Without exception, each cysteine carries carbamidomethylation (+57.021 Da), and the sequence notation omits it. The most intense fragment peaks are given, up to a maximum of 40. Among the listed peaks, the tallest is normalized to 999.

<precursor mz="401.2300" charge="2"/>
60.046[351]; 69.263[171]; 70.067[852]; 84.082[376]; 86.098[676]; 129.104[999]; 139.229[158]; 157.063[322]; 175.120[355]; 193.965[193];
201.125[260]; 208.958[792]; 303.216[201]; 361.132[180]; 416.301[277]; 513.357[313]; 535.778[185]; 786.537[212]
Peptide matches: no reliable match
Measured neutral mass: 800.445 Da

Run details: Species of origin: Borreliella burgdorferi. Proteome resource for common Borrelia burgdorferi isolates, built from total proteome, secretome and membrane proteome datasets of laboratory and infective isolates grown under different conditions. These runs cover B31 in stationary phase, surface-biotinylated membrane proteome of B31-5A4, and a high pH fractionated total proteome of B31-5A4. Experimental condition: strain: B31; time: stationary phase; method: Q Exactive.